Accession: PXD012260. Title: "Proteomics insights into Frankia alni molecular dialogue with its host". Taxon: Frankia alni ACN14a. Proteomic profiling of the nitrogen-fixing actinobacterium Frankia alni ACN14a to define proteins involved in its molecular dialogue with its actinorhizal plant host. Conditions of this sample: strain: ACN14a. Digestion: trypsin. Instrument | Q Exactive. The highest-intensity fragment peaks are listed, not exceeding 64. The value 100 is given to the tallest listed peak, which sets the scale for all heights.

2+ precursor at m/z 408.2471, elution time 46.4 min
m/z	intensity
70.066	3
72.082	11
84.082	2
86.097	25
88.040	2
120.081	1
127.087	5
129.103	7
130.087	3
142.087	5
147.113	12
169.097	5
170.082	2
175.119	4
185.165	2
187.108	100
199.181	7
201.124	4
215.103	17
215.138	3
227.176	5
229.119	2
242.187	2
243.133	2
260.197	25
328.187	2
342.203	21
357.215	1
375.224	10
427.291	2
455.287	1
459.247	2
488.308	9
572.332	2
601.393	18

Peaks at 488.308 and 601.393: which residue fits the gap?
The distance between the peaks is 113.085, which fits the residue mass of leucine or isoleucine (L/I), 113.084.

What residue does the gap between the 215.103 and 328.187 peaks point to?
Gap 113.084: leucine or isoleucine (L/I), residue mass 113.084.

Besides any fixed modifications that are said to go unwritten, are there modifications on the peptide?
No, none to report.

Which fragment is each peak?
187.108 a2; 86.097 imm. L/I; 260.197 y2; 342.203 int(LID); 601.393 y5; 215.103 b2; 147.113 y1; 72.082 imm. V; 375.224 y3; 488.308 y4; 129.103 y1-18; 199.181 int(LI-28); 227.176 int(LI); 201.124 int(ID-28); 130.087 y1-17; 242.187 y2-18; 88.040 a1; 84.082 imm. K-17; 229.119 int(ID); 328.187 b3; 455.287 int(LIDI); 357.215 y3-18

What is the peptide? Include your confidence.
DVLIDIK
Reliability: very high, 99%

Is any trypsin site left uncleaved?
No missed sites.

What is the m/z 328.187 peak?
The peak at m/z 328.187 is the ion b3, which here means the first 3 residues (DVL), charge 1+.